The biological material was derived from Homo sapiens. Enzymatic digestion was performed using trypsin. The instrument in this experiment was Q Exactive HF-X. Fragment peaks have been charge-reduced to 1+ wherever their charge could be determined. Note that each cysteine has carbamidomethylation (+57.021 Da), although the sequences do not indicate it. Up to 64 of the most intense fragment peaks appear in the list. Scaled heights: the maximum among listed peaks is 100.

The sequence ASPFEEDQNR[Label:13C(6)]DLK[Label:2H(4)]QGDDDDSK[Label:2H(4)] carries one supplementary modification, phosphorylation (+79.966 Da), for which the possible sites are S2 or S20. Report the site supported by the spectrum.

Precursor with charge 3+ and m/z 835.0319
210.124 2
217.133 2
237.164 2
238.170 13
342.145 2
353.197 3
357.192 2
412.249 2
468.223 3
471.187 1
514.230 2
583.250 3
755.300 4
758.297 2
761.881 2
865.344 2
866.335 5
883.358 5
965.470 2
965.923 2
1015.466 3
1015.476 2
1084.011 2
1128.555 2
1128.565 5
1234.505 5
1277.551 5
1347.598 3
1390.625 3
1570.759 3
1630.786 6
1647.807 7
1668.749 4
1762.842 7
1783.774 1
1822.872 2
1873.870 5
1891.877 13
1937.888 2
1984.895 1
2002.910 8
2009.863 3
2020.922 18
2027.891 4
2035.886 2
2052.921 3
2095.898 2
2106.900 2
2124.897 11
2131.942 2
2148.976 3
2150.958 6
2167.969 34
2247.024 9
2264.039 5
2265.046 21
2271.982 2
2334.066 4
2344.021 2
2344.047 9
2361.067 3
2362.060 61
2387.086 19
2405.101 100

What is seen for y16 at 1891.877, y17 at 2020.922 and y19 at 2265.046 fits S2 and does not fit S20. The modification is assigned to S2: AS[Phospho]PFEEDQNR[Label:13C(6)]DLK[Label:2H(4)]QGDDDDSK[Label:2H(4)].

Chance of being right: 99%
Fragment annotation: y2 at 238.170; y3 at 353.197; y4 at 468.223; b5-H3PO4 at 514.230; y5 at 583.250; y7 at 755.300; b7-H3PO4 at 758.297; b13-H3PO4++ at 761.881; y8-H2O at 865.344; y8-NH3 at 866.335; y8 at 883.358; y9 at 1015.476; y10 at 1128.565; b11-H3PO4 at 1277.551; b12-H3PO4 at 1390.625; y14-NH3 at 1630.786; y14 at 1647.807; y15 at 1762.842; b16-H3PO4 at 1822.872; y16-H2O at 1873.870; y16 at 1891.877; b17-H3PO4 at 1937.888; y17-H2O at 2002.910; y17 at 2020.922; b18-H3PO4 at 2052.921; y18-NH3 at 2150.958; y19-H2O at 2247.024; y19 at 2265.046; y20-H3PO4 at 2334.066